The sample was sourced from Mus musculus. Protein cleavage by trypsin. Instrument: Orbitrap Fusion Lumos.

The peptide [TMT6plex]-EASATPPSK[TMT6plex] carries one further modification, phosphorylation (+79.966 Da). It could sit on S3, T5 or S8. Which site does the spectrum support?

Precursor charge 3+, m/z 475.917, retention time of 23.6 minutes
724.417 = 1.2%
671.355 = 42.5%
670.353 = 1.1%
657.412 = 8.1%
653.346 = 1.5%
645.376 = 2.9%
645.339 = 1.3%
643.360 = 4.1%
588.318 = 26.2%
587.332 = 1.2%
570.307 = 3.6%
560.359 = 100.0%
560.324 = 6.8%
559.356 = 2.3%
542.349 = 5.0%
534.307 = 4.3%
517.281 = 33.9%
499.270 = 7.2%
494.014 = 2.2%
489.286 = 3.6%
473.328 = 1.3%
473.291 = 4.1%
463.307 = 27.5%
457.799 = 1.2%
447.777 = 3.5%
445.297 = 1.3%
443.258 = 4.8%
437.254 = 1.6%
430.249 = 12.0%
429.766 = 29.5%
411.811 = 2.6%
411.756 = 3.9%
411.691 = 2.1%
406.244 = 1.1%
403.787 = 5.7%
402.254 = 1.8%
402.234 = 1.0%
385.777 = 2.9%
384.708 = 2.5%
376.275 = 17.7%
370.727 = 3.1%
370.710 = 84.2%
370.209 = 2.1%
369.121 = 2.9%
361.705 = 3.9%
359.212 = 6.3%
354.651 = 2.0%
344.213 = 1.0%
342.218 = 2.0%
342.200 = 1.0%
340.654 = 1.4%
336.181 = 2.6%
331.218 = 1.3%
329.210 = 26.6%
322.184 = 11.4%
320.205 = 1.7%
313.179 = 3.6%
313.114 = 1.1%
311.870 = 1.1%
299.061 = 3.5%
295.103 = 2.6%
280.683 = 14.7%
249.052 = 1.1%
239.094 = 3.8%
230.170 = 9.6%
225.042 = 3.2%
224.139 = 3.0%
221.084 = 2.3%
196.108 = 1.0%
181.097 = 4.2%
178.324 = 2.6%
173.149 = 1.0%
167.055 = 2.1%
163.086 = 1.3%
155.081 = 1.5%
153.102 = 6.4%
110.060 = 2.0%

The fragment evidence, b3 at 517.281 and b4 at 588.318, agrees with T5 but not with S3. The evidence from y4²⁺ at 329.210, y2 at 463.307 and y3 at 560.359 fits T5 and not S8. The modification lies on T5, hence [TMT6plex]-EASAT[Phospho]PPSK[TMT6plex].

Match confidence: very high, 99%
Fragment annotation: tag ion = 230.170, y3²⁺ = 280.683, y4-H2O²⁺ = 320.205, y4²⁺ = 329.210, a1 = 331.218, b1 = 359.212, y5-H3PO4²⁺ = 370.727, y1 = 376.275, a2 = 402.254, y6-H3PO4²⁺ = 406.244, b2 = 430.249, precursor-H3PO4³⁺ = 443.258, y2-H2O = 445.297, y2 = 463.307, a3 = 489.286, b3-H2O = 499.270, b3 = 517.281, y3-H2O = 542.349, a4 = 560.324, y3 = 560.359, b4-H2O = 570.307, b4 = 588.318, y4 = 657.412, b5-H3PO4 = 671.355